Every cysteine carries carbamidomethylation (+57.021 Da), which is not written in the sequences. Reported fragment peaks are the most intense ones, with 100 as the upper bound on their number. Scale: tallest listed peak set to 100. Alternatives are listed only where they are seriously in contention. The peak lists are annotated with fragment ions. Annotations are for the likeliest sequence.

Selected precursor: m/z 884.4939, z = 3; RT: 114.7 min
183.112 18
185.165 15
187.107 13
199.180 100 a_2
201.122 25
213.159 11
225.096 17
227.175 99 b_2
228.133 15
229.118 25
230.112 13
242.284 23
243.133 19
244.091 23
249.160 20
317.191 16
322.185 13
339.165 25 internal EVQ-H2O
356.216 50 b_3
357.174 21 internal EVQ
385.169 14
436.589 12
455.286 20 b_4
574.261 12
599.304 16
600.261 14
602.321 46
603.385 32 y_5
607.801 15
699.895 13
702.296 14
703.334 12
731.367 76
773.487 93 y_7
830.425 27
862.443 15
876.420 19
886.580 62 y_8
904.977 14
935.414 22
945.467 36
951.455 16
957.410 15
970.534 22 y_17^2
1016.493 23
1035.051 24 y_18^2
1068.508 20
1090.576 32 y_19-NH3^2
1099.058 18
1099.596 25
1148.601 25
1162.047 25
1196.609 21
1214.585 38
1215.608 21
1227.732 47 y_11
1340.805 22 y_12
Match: LLEVQENELDQLNNLIGITNIKK - probable, 90%
Theoretical neutral mass: 2650.4541 Da
Neutral mass: 2650.460 Da
Residues the ladder does not order: N7-Q11, N13-L15, G17-I18, T19-K23

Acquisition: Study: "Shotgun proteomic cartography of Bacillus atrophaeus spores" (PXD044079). Sampled organism(s): Bacillus atrophaeus ATCC 9372. The sample: strain: ATCC 9372; material: spores; extract: SDS-PAGE single band, trypsin digest. The protease here was trypsin. The mass spectrometer used for acquisition was Q Exactive HF.